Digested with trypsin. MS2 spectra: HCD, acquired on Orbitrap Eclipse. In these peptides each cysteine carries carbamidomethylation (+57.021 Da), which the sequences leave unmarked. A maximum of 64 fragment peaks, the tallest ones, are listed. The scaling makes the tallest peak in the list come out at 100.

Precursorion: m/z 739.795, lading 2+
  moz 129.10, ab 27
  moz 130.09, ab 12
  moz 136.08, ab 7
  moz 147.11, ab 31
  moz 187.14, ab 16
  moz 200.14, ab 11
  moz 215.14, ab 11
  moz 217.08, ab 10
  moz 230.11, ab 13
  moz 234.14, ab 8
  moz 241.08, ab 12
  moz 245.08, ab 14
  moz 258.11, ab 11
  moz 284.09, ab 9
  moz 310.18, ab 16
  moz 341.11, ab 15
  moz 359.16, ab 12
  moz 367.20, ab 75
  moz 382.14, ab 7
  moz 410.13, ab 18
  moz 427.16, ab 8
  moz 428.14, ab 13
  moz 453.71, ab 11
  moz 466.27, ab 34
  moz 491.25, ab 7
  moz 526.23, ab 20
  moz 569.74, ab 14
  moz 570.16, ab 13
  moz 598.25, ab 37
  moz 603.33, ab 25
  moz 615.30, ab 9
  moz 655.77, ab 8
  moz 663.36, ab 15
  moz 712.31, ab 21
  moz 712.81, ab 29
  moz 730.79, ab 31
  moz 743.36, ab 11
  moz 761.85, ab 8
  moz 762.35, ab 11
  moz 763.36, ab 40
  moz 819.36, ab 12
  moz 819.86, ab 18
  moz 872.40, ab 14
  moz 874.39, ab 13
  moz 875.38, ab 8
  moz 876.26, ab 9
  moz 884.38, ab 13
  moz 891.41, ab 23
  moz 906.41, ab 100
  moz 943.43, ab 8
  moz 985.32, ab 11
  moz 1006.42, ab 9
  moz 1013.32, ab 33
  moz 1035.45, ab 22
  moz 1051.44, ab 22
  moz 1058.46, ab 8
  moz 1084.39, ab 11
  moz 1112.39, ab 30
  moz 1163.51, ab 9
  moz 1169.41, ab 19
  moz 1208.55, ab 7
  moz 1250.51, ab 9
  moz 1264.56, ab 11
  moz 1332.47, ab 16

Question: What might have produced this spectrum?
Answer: (-17.03)-QGDGSCQCHVGYK, probability 99%

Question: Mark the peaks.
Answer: 147.11 y1 | 310.18 y2 | 367.20 y3 | 466.27 y4 | 603.33 y5 | 763.36 y6 | 891.41 y7 | 1051.44 y8 | 526.23 y8^2 | 569.74 y9^2 | 598.25 y10^2 | 655.77 y11^2 | 284.09 b3 | 341.11 b4 | 428.14 b5 | 876.26 b8 | 1013.32 b9 | 1112.39 b10 | 1169.41 b11 | 1332.47 b12 | 129.10 y1-18 | 130.09 y1-17 | 874.39 y7-17 | 410.13 b5-18 | 570.16 b6-18 | 985.32 a9 | 1084.39 a10 | 730.79 precursor-18^2 | 136.08 immonium Y
Looks chimeric with: KVEEEQEADEEDVSEEDTENKEGASK (4+), giving 234.14 y2 | 615.30 b5 | 743.36 b6 | 872.40 b7 | 943.43 b8 | 1058.46 b9